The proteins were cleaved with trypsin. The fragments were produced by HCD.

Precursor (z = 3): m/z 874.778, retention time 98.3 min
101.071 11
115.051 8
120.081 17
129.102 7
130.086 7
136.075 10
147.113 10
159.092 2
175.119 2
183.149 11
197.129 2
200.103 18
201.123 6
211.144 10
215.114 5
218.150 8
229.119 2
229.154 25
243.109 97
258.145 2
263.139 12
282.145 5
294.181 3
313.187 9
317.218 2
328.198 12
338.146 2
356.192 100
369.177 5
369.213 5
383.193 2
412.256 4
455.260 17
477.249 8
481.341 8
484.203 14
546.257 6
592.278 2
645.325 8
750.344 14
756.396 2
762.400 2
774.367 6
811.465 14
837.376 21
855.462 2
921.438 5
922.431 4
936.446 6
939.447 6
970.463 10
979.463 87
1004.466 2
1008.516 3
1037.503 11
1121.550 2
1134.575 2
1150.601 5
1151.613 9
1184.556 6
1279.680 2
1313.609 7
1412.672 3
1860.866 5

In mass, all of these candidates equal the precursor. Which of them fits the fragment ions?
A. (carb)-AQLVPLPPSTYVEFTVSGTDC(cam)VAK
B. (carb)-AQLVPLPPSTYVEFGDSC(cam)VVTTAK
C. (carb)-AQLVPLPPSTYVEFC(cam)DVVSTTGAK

A, that is, (carb)-AQLVPLPPSTYVEFTVSGTDC(cam)VAK. The b and y ions that match come to 17 for A, 12 for B and 12 for C.

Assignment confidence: 0.99
Assigned peaks: imm(Q) at 101.071 | b1 at 115.051 | imm(F) at 120.081 | y1-18 at 129.102 | y1-17 at 130.086 | imm(Y) at 136.075 | y1 at 147.113 | int PL-28 at 183.149 | int VP at 197.129 | y2-17 at 201.123 | int PL at 211.144 | a2 at 215.114 | y2 at 218.150 | int VE at 229.119 | b2 at 243.109 | int YV at 263.139 | int PPS at 282.145 | y3 at 317.218 | a3 at 328.198 | b3 at 356.192 | int PPST at 383.193 | b4 at 455.260 | y4 at 477.249 | int PPSTY at 546.257 | y5 at 592.278 | int PPSTYV at 645.325 | y7 at 750.344 | y8 at 837.376 | y17-17(2+) at 922.431 | y9 at 936.446 | y18-18(2+) at 970.463 | y18(2+) at 979.463 | y11 at 1184.556 | y12 at 1313.609 | y13 at 1412.672 | y17 at 1860.866